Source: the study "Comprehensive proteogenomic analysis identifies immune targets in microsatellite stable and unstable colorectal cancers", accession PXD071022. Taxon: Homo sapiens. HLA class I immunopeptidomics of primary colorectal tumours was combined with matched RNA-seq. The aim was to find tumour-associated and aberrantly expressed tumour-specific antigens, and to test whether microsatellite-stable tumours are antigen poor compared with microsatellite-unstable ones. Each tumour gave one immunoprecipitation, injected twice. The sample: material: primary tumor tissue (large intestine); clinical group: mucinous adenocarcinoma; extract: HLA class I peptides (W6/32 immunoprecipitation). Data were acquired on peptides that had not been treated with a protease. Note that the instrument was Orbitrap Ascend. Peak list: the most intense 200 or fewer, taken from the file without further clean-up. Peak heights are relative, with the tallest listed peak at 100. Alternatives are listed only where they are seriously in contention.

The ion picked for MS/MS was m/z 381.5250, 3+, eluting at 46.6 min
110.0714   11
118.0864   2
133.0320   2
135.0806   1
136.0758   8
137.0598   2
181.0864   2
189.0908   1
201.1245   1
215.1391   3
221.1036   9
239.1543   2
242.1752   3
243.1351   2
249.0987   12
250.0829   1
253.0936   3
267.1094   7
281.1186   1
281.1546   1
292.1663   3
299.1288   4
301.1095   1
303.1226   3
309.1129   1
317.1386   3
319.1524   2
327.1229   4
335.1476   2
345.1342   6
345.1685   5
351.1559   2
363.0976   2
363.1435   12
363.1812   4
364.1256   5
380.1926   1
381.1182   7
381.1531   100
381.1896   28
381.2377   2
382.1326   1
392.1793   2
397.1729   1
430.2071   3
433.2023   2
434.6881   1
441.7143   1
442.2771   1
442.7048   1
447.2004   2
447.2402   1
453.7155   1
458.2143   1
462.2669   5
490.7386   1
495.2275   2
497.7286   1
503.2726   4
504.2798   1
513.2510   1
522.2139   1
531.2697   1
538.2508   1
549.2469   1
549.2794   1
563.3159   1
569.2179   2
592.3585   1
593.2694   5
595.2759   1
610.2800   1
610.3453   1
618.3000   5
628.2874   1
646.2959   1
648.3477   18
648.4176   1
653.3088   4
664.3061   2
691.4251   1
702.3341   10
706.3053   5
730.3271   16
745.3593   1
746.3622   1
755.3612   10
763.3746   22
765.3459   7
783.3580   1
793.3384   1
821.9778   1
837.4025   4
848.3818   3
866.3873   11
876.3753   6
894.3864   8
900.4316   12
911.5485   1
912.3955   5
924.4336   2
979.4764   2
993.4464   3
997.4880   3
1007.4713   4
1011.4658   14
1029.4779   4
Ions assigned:
* 118.0864 = y1 +V
* 462.2669 = y4 +RST
* 648.3477 = y5 +W
* 763.3746 = y6 +D
* 900.4316 = y7 +H
* 1029.4779 = y8 +E
* 243.1351 = b2 +IE
* 837.4025 = b6
* 924.4336 = b7 +S
* 201.1245 = y2-H2O
* 745.3593 = y6-H2O
* 441.7143 = y7-H2O^2+
* 1011.4658 = y8-H2O
* 453.7155 = b7-H2O^2+
* 1007.4713 = b8-H2O
* 215.1391 = a2
* 458.2143 = int. DWR
* 531.2697 = int. WRST
* 595.2759 = int. HDWR
* 110.0714 = Imm-H
* 746.3622 = y6-H2O iso1
Candidate: IEHDWRSTV [99%]
Modified residues: none
Formula: C50H75N15O16
Theoretical neutral mass: 1141.5516 Da
Error: +1.4 ppm
Intensity explained: 22%
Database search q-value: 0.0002
Protein's organism: Homo sapiens
Precursor neutral mass: 1141.553 Da